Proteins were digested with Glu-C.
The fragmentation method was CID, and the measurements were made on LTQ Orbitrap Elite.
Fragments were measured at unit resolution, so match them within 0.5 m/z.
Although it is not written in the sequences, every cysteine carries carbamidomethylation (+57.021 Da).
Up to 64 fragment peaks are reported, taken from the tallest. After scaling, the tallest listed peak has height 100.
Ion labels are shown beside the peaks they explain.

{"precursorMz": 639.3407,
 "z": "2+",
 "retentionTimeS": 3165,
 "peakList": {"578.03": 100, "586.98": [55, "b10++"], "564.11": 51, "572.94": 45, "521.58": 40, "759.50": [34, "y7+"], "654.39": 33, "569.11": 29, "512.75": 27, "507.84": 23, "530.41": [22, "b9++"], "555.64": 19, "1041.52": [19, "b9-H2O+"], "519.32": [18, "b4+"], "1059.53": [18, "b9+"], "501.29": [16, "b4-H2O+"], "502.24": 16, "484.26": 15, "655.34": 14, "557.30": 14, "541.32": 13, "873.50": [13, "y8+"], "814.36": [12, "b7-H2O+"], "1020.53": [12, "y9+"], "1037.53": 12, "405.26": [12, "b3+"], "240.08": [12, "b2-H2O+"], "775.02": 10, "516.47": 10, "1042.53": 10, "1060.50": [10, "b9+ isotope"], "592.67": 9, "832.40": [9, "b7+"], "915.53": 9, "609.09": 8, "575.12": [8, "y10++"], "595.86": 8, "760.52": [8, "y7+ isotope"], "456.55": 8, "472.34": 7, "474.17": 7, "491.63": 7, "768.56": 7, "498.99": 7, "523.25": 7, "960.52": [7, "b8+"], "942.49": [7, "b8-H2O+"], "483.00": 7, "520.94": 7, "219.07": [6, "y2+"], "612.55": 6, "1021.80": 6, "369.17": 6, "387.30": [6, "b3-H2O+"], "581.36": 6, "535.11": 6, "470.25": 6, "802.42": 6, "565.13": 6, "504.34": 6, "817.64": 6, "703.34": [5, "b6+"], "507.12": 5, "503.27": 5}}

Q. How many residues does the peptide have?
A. The peptide has 11 residues.

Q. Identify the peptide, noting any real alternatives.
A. EKFNPSEKVIS
Estimated confidence: 99%

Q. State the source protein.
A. Glyceraldehyde-3-phosphate dehydrogenase 2 (gpd3, O43026), residues 138 to 148 (not unique: other genes encoding it, 1).